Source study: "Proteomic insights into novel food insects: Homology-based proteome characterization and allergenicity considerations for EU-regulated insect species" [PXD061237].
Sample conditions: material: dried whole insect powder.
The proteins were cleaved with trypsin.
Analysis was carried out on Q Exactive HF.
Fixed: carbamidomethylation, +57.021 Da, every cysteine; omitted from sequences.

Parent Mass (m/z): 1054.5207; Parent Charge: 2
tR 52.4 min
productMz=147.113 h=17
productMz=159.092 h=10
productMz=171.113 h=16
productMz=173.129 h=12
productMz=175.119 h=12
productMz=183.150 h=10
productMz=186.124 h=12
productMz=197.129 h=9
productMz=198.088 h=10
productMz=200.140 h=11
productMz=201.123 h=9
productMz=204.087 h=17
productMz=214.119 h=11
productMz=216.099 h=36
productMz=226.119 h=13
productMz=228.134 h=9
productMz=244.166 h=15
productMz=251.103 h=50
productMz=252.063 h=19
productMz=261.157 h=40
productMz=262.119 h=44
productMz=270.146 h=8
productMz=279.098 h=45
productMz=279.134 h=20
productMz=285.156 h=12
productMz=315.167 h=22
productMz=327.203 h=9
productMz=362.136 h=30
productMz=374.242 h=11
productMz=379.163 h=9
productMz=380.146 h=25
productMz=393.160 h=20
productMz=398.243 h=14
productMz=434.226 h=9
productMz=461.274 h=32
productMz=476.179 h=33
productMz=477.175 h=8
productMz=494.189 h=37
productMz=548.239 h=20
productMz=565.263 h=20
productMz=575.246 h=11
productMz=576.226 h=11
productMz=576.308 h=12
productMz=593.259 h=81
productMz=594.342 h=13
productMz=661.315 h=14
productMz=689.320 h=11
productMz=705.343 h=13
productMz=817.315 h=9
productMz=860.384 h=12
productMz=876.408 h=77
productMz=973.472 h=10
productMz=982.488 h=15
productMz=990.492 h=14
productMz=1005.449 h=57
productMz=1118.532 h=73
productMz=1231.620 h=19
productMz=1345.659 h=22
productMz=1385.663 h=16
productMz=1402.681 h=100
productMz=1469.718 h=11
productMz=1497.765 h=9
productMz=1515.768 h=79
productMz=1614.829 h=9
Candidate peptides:
1) DYTNVLGNILEGNEDSINK (prob. 0.99)
Modified residues: none
Chemical formula: C89H142N24O35
Calculated mass: 2107.0069 Da
Backbone bonds with an ion: 15 of 18
Protein: Hexamerin-like protein 2 (E0WBM7)
Location: 350-368
Precursor neutral mass: 2107.027 Da
Order not fixed by the main ion series: D1-Y2, G12-N13, E14-D15
Peaks accounted for:
- y1, 147.113
- int. LG, 171.113
- int. SI-CO, 173.129
- int. NV-CO, 186.124
- int. TN-H2O, 198.088
- int. NI-CO, 200.140
- int. SI, 201.123
- int. NV, 214.119
- int. TN, 216.099
- int. NI, 228.134
- a2, 251.103
- y2, 261.157
- b2, 279.098
- int. LGN, 285.156
- int. TNV, 315.167
- int. NVL, 327.203
- b3-H2O, 362.136
- y3, 374.242
- int. YTN, 379.163
- b3, 380.146
- int. LGNI, 398.243
- y4, 461.274
- b4-H2O, 476.179
- b4, 494.189
- a5, 565.263
- b5-H2O, 575.246
- b5-NH3, 576.226
- b5, 593.259
- b6-NH3, 689.320
- y6, 705.343
- b8-NH3, 860.384
- y8, 876.408
- b9-NH3, 973.472
- b9, 990.492
- y9, 1005.449
- y10, 1118.532
- y11, 1231.620
- y12, 1345.659
- b13-H2O, 1385.663
- y13, 1402.681
- y14-H2O, 1497.765
- y14, 1515.768
- y15, 1614.829